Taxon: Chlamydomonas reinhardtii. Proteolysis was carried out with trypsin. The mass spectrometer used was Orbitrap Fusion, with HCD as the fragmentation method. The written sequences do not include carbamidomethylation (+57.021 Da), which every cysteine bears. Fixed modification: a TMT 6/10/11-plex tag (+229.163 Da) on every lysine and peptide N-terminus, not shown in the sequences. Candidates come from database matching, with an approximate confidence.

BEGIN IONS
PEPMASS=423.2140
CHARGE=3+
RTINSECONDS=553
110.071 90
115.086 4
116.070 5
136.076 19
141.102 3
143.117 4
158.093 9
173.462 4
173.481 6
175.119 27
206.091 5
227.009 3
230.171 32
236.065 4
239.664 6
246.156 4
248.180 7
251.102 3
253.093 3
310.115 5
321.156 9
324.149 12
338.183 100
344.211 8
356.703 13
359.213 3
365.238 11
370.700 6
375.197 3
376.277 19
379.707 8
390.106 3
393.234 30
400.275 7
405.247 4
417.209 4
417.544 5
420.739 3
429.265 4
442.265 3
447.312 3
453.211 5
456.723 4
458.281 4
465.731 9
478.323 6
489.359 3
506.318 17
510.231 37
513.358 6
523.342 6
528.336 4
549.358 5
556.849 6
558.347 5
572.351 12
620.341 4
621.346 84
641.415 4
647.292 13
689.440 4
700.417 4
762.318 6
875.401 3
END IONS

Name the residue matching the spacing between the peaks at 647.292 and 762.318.
The distance between the peaks is 115.026, which fits the residue mass of aspartate (D), 115.027.

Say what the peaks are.
y1 175.119, y2 338.183, y3 453.211, y4 510.231, y5 647.292, y5^2 324.149, y6 762.318, y7 875.401, b1 393.234, b2 506.318, b3 621.346, b4^2 379.707, b6^2 465.731, y1-NH3 158.093, y2-NH3 321.156, b4-H2O^2 370.700, b6-H2O^2 456.723, a1 365.238, a2 478.323, p-H2O^3 417.209, internal DH 253.093, internal DHG 310.115, Imm-H 110.071, Imm-Y 136.076, cleaved tag 230.171, p-H2O^3 isotope 417.544

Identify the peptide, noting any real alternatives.
YIDHGDYR
Probability correct: 0.99
Other candidates: -

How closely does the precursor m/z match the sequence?
m/z calculated: 423.2138. Resulting error: +0.5 ppm.